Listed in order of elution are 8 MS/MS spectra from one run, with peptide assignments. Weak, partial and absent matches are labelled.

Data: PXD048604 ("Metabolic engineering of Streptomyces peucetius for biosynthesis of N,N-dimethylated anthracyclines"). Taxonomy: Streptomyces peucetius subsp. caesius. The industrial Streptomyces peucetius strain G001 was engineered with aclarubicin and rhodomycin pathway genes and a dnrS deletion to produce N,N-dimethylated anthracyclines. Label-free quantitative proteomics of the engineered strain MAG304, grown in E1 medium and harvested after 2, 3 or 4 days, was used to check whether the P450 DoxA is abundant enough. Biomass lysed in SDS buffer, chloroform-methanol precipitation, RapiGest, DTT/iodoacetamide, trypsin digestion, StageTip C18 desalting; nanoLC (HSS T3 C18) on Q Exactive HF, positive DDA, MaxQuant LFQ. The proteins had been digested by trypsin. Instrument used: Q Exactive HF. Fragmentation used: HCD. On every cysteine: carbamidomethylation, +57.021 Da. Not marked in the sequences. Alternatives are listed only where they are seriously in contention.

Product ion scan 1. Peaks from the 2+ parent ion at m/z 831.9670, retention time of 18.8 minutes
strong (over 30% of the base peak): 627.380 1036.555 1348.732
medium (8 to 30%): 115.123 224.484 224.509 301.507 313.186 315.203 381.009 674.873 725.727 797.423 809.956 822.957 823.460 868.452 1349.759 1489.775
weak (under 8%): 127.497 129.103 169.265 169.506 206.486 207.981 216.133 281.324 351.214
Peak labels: no ion series assigned
Suggested sequence: unidentified

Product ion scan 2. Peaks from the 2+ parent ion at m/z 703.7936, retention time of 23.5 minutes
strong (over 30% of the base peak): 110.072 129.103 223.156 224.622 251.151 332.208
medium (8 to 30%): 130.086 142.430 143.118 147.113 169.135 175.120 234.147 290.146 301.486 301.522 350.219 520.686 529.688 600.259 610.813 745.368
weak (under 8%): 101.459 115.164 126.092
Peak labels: no ion series assigned
Suggested sequence: no confident match

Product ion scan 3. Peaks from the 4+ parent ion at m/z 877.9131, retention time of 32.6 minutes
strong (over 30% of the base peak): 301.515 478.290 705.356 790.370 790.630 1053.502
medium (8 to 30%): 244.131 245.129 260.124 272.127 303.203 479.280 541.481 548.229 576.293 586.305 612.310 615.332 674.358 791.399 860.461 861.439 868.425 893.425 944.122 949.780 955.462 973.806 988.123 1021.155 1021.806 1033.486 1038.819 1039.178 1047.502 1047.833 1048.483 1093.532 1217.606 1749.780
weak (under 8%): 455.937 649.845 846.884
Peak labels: no ion series assigned
Suggested sequence: unidentified

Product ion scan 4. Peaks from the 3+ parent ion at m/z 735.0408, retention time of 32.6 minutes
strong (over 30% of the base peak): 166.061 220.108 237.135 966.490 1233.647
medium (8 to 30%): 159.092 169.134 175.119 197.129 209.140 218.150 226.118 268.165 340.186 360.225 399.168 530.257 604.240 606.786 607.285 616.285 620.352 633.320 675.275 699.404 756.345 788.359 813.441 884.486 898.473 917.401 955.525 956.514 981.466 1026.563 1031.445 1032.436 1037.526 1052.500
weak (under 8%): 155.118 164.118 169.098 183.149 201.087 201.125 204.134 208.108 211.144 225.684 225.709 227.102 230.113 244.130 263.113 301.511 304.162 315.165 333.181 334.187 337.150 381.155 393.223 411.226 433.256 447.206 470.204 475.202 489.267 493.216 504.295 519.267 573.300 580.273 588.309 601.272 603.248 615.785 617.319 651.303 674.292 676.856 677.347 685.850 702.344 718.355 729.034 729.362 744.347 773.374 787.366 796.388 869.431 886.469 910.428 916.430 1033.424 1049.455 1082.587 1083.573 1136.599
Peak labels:
y2	218.150
y4	360.225
y5	489.267
y7	699.404
y8	813.441
y9	884.486
y10	955.525
y11	1026.563
b2	226.118
b9	1049.455
y2-NH3	201.125
b2-H2O	208.108
b3-H2O	337.150
b5-H2O	603.248
b5-NH3	604.240
b6-H2O	674.292
b6-NH3	675.275
b7-H2O	787.366
b7-NH3	788.359
b8-NH3	917.401
b9-H2O	1031.445
b9-NH3	1032.436
b10-H2O^2+	580.273
b11-H2O^2+	615.785
b11-NH3^2+	616.285
b12-H2O^2+	651.303
b14-NH3^2+	744.347
prec-H2O^3+	729.034
prec-NH3^3+	729.362
internal-DKA	315.165
internal-PLE	340.186
internal-PLEA	411.226
Suggested sequence: QPEHEALEDKAAANPLEAAAK
Conf.: almost certain, 99%
Calculated mass: 2202.0917 Da
Source protein: Succinate--CoA ligase [ADP-forming] subunit beta (sucC, A0ABY6IA98)
Species: Streptomyces peucetius
Residues whose order the peaks leave open: Q1-P2, E3-D9, P15-L16, A20-K21
Likely co-fragmented peptide: VHPVAPLPEPEER [z=2] - y1 175.119, b2 237.135, y2 304.162, b3 334.187, b4 433.256, b5 504.295, y4 530.257, y8 966.490, y9 1037.526, y10 1136.599, y11 1233.647

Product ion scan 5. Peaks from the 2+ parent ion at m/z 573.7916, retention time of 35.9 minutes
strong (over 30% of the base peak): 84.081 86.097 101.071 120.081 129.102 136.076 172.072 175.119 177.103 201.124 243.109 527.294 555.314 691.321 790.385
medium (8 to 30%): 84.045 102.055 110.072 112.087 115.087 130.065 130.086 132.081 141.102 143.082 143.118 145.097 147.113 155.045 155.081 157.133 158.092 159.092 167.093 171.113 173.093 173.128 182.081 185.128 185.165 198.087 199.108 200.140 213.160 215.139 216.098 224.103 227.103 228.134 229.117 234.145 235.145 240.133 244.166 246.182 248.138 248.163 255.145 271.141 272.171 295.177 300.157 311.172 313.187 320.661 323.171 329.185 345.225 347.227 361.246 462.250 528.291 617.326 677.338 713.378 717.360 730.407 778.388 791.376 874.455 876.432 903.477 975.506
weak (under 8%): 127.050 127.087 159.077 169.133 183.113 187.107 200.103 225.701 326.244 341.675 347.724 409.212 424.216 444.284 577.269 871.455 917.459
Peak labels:
y1	175.119
y4	462.250
y6	691.321
y7	790.385
y8	903.477
b2	172.072
b3	243.109
y1-NH3	158.092
b2-NH3	155.045
immonium L/I	86.097
immonium R-NH3	112.087
Suggested sequence: GNALVNDMGVR isolated at M+1
Conf.: highly likely, 90%
Calculated mass: 1144.5659 Da
Residues whose order the peaks leave open: G1-N2, N6-D7, M8-V10

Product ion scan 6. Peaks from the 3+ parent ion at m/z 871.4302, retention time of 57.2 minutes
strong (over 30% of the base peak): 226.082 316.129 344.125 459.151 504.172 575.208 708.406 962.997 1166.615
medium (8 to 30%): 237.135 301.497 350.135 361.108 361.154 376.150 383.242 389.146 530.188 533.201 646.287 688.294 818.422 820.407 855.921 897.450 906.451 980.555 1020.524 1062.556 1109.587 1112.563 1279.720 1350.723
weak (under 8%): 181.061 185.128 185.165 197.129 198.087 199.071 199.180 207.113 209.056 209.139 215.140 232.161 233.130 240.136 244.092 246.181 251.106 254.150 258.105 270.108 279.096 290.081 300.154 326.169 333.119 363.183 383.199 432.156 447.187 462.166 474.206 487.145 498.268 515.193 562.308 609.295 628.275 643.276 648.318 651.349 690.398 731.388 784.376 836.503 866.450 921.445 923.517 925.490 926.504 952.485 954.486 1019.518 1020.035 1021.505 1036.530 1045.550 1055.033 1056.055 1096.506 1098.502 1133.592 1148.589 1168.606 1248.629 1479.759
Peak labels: no ion series assigned
Suggested sequence: no reliable match

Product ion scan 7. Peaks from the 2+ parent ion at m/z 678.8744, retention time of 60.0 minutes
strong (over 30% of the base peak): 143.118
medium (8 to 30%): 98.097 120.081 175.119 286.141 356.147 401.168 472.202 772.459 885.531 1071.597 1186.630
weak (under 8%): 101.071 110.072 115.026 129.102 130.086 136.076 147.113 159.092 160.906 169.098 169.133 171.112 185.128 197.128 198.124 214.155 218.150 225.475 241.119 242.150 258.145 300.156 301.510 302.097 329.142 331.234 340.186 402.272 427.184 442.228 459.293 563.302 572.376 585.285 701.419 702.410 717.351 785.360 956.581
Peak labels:
y1	175.119
y5	701.419
y7	885.531
y8	956.581
b4	401.168
b5	472.202
immonium W	159.092
Suggested sequence: VEDGAAIWRIAR
Conf.: less likely, 30%

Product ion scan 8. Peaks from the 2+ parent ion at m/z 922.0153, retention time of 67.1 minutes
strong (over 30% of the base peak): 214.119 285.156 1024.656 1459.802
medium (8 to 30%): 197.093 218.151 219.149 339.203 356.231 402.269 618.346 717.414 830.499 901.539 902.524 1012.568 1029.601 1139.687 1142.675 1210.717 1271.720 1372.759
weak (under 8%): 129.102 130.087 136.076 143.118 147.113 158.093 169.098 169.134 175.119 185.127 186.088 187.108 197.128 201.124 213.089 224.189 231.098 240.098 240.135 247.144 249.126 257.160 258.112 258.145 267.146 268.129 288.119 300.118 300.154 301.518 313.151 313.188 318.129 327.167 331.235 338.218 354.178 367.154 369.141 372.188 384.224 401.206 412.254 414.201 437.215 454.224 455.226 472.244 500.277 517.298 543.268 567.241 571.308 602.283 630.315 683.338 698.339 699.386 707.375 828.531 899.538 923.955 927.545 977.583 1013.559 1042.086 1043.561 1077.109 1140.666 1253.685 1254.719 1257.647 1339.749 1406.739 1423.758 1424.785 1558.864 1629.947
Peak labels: no ion series assigned
Suggested sequence: no peptide assigned